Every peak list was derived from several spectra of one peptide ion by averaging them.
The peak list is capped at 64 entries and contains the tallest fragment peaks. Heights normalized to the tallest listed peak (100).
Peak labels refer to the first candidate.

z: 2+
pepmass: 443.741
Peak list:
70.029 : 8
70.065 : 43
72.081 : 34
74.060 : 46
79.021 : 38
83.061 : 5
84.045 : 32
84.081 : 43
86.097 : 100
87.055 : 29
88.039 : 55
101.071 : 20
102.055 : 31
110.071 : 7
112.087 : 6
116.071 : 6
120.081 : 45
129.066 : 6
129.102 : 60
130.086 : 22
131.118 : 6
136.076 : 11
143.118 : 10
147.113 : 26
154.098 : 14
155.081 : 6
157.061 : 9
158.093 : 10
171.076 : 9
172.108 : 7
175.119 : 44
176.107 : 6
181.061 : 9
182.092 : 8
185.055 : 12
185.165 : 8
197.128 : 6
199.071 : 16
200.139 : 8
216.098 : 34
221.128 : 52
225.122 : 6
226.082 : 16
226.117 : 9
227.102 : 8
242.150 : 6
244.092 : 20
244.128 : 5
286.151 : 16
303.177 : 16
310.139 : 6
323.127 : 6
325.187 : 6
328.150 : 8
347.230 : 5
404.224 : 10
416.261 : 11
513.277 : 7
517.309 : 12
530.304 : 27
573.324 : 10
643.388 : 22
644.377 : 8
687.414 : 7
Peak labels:
y1 +R	175.119
y2 +Q	303.177
y3 +I	416.261
y4 +N	530.304
y5 +L	643.388
b2 +NE	244.092
y1-NH3	158.093
y2-NH3	286.151
y4-NH3	513.277
b2-H2O	226.082
a1	87.055
a2	216.098
imm E-H2O	84.045
imm L/I	86.097
imm Q	101.071
imm E	102.055
imm R-NH3	112.087
Candidates: {"NELNIQR": "99%"}
Modified residues: none | Molecular formula: C36H63N13O13 | Monoisotopic mass: 885.4668 Da | Backbone bonds with an ion: 5 of 6 | Order not shown by the fragments: N1-E2

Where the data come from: In terms of species, the sample is from Escherichia coli. Fragmentation was carried out by HCD.